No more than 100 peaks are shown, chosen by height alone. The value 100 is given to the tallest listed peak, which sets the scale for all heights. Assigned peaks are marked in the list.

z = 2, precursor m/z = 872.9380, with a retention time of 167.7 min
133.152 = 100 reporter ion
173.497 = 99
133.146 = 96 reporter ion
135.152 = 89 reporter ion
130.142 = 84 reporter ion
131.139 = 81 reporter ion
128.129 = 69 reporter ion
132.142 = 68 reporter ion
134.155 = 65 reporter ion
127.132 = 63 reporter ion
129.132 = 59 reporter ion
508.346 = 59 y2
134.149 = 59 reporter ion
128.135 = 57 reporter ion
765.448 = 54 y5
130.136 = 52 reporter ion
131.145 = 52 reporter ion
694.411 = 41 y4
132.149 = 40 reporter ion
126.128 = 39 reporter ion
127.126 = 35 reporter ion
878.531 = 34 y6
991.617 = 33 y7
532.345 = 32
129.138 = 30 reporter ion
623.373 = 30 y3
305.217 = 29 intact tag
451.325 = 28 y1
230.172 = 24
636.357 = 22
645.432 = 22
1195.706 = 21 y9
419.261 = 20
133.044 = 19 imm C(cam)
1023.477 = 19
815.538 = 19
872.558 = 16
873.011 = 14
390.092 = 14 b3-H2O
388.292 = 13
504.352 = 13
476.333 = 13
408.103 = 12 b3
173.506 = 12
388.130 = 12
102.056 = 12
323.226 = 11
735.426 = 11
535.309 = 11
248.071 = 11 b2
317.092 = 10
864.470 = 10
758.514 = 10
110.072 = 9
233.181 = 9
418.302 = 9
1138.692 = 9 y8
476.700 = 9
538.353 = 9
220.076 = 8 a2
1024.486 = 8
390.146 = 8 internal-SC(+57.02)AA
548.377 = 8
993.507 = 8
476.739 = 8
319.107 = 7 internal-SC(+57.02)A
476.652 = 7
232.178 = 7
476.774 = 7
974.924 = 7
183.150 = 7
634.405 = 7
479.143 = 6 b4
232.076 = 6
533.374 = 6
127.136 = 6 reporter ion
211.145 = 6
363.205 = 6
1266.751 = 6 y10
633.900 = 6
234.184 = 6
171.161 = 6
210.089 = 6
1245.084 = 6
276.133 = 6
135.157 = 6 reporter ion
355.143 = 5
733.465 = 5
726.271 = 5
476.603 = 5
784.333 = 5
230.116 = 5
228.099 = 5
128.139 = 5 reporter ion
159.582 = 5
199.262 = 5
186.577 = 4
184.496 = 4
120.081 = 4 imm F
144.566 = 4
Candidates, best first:
1. C(+57.02)SC(+57.02)AAGFLLAADGK(+304.21), 99%
Modified residues: carbamidomethylation on C1, carbamidomethylation on C3 and a TMTpro tag on K14; Molecular formula: C68[13C]7H122N18[15N]2O23S2; Monoisotopic mass: 1743.8609 Da; Cleavages seen: 12 of 13; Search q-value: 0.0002; Protein: Fibulin-2 (Fbln2, P37889); Organism: Mus musculus; Order not shown by the fragments: C1-S2

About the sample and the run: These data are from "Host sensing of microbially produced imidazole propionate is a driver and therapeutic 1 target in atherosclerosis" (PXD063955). The sample was obtained from Mus musculus. The enzyme used for digestion was trypsin. MS/MS on Orbitrap Fusion, fragmentation by HCD.